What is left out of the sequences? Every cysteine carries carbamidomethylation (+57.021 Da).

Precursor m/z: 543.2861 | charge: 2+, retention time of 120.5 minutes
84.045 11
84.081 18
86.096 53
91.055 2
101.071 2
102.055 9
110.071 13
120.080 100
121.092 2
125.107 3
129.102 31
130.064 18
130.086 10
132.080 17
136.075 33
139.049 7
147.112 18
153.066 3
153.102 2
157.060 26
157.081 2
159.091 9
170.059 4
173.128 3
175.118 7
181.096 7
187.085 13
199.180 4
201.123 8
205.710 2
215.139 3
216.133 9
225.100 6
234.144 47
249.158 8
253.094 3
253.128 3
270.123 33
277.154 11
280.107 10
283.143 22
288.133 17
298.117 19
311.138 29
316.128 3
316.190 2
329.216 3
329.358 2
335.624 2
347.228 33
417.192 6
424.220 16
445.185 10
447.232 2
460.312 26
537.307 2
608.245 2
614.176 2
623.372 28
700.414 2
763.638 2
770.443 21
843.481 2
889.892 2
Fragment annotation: 147.112 [y1 +K]; 234.144 [y2 +S]; 347.228 [y3 +L]; 460.312 [y4 +L]; 623.372 [y5 +Y]; 770.443 [y6 +F]; 316.128 [b2 +EW]; 129.102 [y1-H2O]; 130.086 [y1-NH3]; 216.133 [y2-H2O]; 329.216 [y3-H2O]; 298.117 [b2-H2O]; 445.185 [b3-H2O]; 608.245 [b4-H2O]; 102.055 [a1]; 288.133 [a2]; 173.128 [internal LS-CO]; 201.123 [internal LS]; 249.158 [internal YL-CO]; 277.154 [internal YL]; 283.143 [internal FY-CO]; 311.138 [internal FY]; 424.220 [internal FYL]; 537.307 [internal FYLL]; 84.045 [imm E-H2O]; 84.081 [imm K-NH3]; 86.096 [imm L/I]; 120.080 [imm F]; 136.075 [imm Y]; 159.091 [imm W]
Peptide: EWFYLLSK, almost certain
Mods: none | Formula: C55H76N10O13 | Explained intensity: 74% | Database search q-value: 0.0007 | Protein's organism: Mytilus edulis | Measured neutral mass: 1084.558 Da

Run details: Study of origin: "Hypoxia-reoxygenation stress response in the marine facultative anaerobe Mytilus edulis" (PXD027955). Species of origin: Mytilus edulis. Experimental condition: material: digestive gland mitochondria; extract: phosphoprotein enrichment; treatment: hypoxia-reoxygenation (10 min anoxia, 15 min reoxygenation). Protein cleavage by trypsin. For these measurements the instrument was Q Exactive.